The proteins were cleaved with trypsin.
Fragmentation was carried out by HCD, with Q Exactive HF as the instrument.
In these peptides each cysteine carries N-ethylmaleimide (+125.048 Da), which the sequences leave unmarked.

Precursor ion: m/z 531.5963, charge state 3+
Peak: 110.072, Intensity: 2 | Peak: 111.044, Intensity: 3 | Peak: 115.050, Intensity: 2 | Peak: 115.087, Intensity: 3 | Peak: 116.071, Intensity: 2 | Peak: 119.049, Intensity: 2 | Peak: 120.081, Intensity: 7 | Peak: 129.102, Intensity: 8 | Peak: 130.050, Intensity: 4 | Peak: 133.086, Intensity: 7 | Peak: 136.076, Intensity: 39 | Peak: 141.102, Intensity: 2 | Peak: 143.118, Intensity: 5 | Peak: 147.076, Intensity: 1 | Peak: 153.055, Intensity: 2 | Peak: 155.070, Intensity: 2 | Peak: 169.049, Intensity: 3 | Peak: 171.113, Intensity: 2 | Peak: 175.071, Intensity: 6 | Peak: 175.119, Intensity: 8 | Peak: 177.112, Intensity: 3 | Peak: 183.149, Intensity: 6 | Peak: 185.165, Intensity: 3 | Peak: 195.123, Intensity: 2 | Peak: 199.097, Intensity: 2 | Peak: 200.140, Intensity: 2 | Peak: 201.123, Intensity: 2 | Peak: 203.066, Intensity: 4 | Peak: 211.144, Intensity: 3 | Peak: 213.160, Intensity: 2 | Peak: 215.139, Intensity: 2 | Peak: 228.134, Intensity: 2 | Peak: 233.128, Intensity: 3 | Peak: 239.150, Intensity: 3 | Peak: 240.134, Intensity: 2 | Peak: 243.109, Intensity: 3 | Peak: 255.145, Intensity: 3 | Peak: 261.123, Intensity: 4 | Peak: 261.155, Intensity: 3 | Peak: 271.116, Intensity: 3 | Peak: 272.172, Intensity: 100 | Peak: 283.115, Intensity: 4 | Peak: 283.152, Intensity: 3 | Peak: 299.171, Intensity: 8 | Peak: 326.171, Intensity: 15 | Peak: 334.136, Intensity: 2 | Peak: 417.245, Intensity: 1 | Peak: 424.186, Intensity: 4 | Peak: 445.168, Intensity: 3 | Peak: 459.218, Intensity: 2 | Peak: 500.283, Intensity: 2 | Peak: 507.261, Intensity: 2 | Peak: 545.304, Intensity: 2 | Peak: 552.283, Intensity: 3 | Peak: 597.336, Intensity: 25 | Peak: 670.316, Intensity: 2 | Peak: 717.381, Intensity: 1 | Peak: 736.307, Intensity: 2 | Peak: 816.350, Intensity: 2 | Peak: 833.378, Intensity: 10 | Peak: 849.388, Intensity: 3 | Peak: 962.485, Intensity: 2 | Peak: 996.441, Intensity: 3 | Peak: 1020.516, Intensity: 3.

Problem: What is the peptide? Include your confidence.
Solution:
1) DSNQKPYYPIDPR, 99%

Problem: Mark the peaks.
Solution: 136.08 is immonium Y, 175.07 is a2+, 175.12 is y1+, 183.15 is internal PI-CO, 203.07 is b2+, 211.14 is internal PI, 233.13 is internal PY-CO, 243.11 is internal NQ, 255.15 is y2-NH3+, 261.12 is internal PY, 272.17 is y2+, 299.17 is y5++, 326.17 is internal PID, 424.19 is internal PYY, 445.17 is b4+, 500.28 is y4+, 552.28 is internal KPYY, 597.34 is y5+, 670.32 is b6+, 816.35 is b7-NH3+, 833.38 is b7+, 996.44 is b8+, 1020.52 is y8+

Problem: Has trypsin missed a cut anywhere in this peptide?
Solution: No, none.

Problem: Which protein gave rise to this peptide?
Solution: MD-2-related lipid-recognition domain-containing protein (C17F4.7, Q9BKP8), residues 55 to 67.

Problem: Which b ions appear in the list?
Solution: b2, b4, b6, b7 and b8.

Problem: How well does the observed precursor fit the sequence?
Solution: The calculated m/z is 531.5950, so the error is +2.5 ppm.